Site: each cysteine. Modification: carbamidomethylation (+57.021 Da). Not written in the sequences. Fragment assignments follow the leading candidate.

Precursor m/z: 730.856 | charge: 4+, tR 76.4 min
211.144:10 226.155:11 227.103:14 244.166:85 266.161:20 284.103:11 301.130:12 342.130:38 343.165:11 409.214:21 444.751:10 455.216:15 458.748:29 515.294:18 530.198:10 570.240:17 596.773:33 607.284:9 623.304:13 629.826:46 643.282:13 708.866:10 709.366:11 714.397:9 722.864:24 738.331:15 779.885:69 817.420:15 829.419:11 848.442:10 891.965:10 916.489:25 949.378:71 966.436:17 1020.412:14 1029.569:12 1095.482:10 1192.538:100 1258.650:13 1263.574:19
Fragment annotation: 244.17: y2, 623.30: y5, 738.33: y6, 966.44: y8, 1095.48: y9, 1192.54: y10, 596.77: y10^2+, 1263.57: y11, 266.16: b2, 607.28: b5, 817.42: b7, 409.21: b7^2+, 916.49: b8, 458.75: b8^2+, 1029.57: b9, 515.29: b9^2+, 1258.65: b12, 629.83: b12^2+, 722.86: b13^2+, 779.89: b14^2+, 829.42: b15^2+, 226.16: y2-H2O, 211.14: internal PL, 227.10: internal EP, 301.13: internal WN, 342.13: internal PDE, 455.22: internal DEPL, 570.24: internal PEDID
Proposed peptides:
* HKPDEPLVLGGDWNVAPEDIDTYDPK (almost certain, 99%)
Molecular formula: C131H194N32O44
Cleavages seen: 15 of 25
Protein's organism: Myxococcus xanthus
Residues whose order the peaks leave open: H1-K2, P3-E5, P6-L7, G10-D12, D19-I20, T22-D24, P25-K26

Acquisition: The sample was prepared from Myxococcus xanthus DK 1622. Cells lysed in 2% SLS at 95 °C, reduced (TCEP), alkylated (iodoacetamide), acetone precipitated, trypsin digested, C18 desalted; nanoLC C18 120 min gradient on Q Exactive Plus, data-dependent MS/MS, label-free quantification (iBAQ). Conditions of this sample: strain: DK1622 derivative. Proteins were digested with trypsin.